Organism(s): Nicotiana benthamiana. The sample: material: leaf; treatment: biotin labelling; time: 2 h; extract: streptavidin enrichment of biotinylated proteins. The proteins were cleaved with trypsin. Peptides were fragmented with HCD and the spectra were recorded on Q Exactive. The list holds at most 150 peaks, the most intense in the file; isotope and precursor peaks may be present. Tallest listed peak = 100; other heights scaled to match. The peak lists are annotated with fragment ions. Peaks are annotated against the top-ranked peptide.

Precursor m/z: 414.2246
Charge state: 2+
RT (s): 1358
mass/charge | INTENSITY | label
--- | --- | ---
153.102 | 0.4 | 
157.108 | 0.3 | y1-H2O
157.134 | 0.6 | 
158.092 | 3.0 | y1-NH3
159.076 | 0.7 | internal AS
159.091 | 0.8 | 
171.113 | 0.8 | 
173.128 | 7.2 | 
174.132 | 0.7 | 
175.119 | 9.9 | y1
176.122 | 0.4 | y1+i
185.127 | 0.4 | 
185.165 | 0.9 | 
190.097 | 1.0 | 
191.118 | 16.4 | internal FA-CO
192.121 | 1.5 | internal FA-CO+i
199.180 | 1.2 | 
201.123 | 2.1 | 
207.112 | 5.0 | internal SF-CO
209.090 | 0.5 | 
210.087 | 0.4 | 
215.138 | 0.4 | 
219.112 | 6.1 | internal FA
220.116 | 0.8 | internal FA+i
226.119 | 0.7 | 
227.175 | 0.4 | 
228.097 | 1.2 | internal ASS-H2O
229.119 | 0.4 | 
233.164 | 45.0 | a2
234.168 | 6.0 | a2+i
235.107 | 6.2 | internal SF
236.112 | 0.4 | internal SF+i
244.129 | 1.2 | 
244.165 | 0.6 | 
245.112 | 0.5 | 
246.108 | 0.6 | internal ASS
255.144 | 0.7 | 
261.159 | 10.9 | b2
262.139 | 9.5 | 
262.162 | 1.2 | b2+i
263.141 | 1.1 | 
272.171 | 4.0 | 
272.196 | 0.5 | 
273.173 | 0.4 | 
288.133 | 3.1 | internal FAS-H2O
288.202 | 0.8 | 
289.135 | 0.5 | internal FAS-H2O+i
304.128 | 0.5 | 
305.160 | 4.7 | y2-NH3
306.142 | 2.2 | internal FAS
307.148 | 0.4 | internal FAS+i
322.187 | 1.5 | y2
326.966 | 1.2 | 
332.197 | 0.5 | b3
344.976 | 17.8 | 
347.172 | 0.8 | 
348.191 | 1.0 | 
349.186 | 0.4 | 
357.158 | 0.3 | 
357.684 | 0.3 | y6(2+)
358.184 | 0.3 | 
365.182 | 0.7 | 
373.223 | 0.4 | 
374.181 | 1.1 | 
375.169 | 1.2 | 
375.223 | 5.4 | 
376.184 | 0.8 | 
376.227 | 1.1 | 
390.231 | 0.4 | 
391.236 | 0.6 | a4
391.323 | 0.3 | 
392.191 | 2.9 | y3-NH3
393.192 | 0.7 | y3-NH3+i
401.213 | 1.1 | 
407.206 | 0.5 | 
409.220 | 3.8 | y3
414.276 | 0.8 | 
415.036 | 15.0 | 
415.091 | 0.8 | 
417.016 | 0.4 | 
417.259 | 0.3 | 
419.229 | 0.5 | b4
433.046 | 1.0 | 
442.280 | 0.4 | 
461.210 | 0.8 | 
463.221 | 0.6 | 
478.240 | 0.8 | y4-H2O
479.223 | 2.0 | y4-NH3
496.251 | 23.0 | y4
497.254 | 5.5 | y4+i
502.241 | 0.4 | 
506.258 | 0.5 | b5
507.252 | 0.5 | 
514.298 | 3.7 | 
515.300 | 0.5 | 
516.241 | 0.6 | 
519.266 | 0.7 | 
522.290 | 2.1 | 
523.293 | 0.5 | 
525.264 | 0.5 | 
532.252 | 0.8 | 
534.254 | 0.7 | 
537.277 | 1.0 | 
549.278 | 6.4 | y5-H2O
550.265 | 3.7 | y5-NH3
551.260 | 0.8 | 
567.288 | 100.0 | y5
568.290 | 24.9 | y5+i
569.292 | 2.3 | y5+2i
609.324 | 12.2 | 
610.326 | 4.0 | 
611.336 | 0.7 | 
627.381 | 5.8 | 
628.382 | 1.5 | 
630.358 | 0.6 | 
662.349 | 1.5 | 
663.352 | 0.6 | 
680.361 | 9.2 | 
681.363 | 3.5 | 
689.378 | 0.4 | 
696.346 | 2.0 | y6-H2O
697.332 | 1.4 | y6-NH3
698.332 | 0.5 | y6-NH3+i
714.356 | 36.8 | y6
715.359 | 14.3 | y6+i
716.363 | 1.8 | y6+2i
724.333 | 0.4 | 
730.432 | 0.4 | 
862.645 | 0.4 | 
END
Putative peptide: LFASSFR
Match confidence: near certain, 99%
Could also be: none
Modifications: none
Chemical formula: C39H58N10O10
Calculated monoisotopic mass: 826.4337 Da
Precursor error: +1.1 ppm
Share of listed intensity explained: 71%
Cleavages seen: 6 of 6
Source protein: Large ribosomal subunit protein bL20c (rpl20, Q3C1K6)
Position in protein: 19-25
Precursor neutral mass: 826.435 Da
Stretches of unproven order: none